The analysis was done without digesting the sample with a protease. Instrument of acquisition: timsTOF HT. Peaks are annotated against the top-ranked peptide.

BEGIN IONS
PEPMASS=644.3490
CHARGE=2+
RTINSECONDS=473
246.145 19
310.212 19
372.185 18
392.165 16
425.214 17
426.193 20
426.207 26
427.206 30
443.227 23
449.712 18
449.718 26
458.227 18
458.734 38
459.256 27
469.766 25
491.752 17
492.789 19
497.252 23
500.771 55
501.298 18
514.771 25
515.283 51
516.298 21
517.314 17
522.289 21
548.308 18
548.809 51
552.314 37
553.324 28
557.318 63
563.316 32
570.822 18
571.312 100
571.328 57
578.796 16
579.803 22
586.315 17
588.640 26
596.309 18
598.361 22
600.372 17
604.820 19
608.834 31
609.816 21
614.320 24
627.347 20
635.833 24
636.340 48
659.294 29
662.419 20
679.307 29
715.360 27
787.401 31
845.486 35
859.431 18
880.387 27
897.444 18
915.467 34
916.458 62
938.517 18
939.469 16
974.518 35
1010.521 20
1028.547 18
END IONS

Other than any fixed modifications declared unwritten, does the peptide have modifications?
The answer is no.

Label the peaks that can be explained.
b_4-H2O	425.214
b_4-NH3	426.193
b_4	443.227
b_8-NH3^2+	449.718
b_8^2+	458.227
y_4	501.298
b_9^2+	514.771
b_10^2+	571.312
y_10^2+	608.834
precursor-NH3^2+	635.833
b_6	659.294
b_7	787.401
y_7	845.486
b_8-H2O	897.444
b_8	915.467
y_8	974.518
b_9-H2O	1010.521
b_9	1028.547

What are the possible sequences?
  ANKETDKQILQ (0.99)

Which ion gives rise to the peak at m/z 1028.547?
m/z: 1028.547 | Ion: b_9 | Description: the first 9 residues (ANKETDKQI), charge 1+

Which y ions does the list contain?
y4, y7, y8 and y10.

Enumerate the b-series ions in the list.
b4, b6, b7, b8, b9 and b10.

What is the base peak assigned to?
m/z 571.312 is b_10^2+: the first 10 residues (ANKETDKQIL), charge 2+.